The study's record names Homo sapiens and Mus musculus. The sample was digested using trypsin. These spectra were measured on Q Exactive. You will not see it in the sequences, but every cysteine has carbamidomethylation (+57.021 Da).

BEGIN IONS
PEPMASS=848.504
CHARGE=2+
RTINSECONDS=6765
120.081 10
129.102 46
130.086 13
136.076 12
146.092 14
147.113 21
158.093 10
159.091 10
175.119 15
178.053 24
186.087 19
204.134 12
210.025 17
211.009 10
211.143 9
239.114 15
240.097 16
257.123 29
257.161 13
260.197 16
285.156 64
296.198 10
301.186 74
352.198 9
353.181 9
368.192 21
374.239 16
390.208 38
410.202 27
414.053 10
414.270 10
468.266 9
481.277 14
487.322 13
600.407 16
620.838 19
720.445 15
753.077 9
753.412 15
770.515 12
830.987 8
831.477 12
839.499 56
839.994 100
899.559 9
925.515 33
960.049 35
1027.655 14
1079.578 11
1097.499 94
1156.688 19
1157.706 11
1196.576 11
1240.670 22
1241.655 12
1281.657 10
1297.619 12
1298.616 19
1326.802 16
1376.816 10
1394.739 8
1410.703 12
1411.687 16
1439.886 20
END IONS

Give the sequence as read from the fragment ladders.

The precursor sits at m/z 848.504 with charge 2+, so the neutral mass is 1694.993 Da.

y ladder (C-terminus first), start = water + proton (19.018):
y1 147.113: +128.095 = K
y2 260.197: +113.084 = L/I
y3 374.239: +114.042 = N
y4 487.322: +113.083 = L/I
y5 600.407: +113.085 = L/I
y7 770.515: +170.108 = tentatively A + V, or G + L/I, order unknown
y8 899.559: +129.044 = E
y9 1027.655: +128.096 = K
y10 1156.688: +129.033 = E
y12 1326.802: +170.114 = tentatively A + V, or G + L/I, order unknown
y13 1439.886: +113.084 = L/I
Delta (MH+ - last y): 256.11 = perhaps Q + Q

These singly charged ions give only part of the sequence: [gap 256.11]L[gap 170.114]EKE[gap 170.108]LLNLK. L is written for L/I.

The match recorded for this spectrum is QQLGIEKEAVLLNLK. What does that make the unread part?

QQ weighs 256.117, for the gap of 256.11.
GI weighs 170.106, for the gap of 170.114.
AV weighs 170.106, for the gap of 170.108.
Calculated mass 1694.993 Da; observed 1694.993 Da.

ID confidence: 99%
Fragment assignments: 147.113 y1; 260.197 y2; 374.239 y3; 487.322 y4; 600.407 y5; 770.515 y7; 899.559 y8; 1027.655 y9; 1156.688 y10; 1326.802 y12; 1439.886 y13; 720.445 y13++; 257.123 b2; 129.102 y1-H2O; 130.086 y1-NH3; 239.114 b2-H2O; 240.097 b2-NH3; 352.198 b3-H2O; 353.181 b3-NH3; 410.202 b4-NH3; 1079.578 b10-NH3; 839.499 precursor-H2O++; 839.994 precursor-NH3++
Probable co-eluting peptide: NAVITVPAYFNDSQR (2+), giving 175.119 y1; 186.087 b2; 285.156 b3; 390.208 y3; 1097.499 y9; 1196.576 y10; 1297.619 y11; 1410.703 y12